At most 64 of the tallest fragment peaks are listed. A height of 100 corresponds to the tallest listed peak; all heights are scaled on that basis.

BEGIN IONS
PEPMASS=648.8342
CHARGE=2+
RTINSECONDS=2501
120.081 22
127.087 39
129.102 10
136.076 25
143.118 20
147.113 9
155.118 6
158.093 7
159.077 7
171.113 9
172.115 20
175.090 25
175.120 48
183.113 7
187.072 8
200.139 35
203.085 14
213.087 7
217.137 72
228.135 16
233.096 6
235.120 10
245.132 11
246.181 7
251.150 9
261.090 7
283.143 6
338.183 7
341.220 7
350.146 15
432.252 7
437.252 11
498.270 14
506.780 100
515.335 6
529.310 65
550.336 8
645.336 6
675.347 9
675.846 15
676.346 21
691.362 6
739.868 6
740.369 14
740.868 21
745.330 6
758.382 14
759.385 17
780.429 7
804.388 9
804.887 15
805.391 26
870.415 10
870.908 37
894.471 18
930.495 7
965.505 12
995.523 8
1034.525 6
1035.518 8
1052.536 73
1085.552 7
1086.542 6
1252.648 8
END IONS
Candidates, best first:
#1 MISANTELVYR | 99%
Formula: C56H93N15O18S
Theoretical neutral mass: 1295.6544 Da
Cleavages seen: 8 of 10
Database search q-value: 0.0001
Measured neutral mass: 1295.654 Da
Labelled peaks:
175.12	y1 +R
338.18	y2 +Y
437.25	y3 +V
550.34	y4 +L
780.43	y6 +TE
894.47	y7 +N
965.51	y8 +A
1052.54	y9 +S
245.13	b2 +MI
158.09	y1-NH3
1034.53	y9-H2O
1035.52	y9-NH3
217.14	a2
136.08	Y immonium

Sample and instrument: Recorded for this sample: organism: Metallosphaera javensis; material: whole cells; treatment: none (host monoculture). Enzyme: trypsin. Acquisition details: instrument Orbitrap Exploris 480, fragmentation HCD.